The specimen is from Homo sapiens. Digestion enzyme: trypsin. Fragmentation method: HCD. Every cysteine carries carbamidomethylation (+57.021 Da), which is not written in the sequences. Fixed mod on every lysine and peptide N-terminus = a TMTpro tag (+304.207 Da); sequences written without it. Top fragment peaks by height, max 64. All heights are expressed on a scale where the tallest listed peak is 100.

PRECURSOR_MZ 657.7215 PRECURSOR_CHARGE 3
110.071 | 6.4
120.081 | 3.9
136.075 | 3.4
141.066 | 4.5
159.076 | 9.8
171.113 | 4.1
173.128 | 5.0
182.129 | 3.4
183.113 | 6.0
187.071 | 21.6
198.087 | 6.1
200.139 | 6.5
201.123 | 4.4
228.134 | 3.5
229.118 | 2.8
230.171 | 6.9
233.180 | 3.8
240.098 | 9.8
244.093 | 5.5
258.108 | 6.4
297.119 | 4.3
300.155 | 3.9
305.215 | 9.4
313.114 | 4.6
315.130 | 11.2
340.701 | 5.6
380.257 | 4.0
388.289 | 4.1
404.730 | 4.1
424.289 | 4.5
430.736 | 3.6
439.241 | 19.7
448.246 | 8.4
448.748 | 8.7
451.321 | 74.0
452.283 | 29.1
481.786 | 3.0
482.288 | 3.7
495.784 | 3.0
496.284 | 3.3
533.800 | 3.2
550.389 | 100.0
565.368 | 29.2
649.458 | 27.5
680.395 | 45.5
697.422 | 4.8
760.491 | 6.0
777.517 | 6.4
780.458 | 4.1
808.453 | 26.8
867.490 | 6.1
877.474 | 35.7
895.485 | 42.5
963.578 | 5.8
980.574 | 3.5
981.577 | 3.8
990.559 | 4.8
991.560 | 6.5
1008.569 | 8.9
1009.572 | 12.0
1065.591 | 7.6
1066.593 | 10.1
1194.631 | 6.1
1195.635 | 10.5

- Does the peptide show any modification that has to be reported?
  None.

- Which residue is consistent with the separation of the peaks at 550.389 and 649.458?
  Here the gap is 99.069, a match for valine (V) with its residue mass of 99.068.

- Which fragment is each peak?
  y1 451.321 | y2 550.389 | y3 649.458 | y4 777.517 | y6 963.578 | y6++ 482.288 | b1 452.283 | b2 565.368 | b3 680.395 | b4 808.453 | b5 895.485 | b6 1008.569 | b7 1065.591 | b8 1194.631 | y4-NH3 760.491 | b5-H2O 877.474 | b6-H2O 990.559 | a1 424.289 | a4 780.458 | a5 867.490 | a6 980.574 | internal-GE-CO 159.076 | internal-LG 171.113 | internal-SL-CO 173.128 | internal-SL-H2O 183.113 | internal-GE 187.071 | internal-QV-CO 200.139 | internal-SL 201.123 | internal-QV 228.134 | internal-LD 229.118 | internal-EQ-H2O 240.098 | internal-DQ 244.093 | internal-EQ 258.108 | internal-GEQ-H2O 297.119 | internal-LGE 300.155 | internal-GEQ 315.130 | imm(F) 120.081 | intact tag 305.215 | a6 13C 981.577 | b7 13C 1066.593

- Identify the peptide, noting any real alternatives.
  #1 FLDQSLGEQVVK [99%]

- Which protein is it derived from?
  Small subunit processome component 20 homolog (UTP20, O75691), residues 2544 to 2555.

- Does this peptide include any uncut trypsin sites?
  No, none.

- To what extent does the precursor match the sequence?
  That is an error of +4.7 ppm, since the calculated m/z is 657.7184.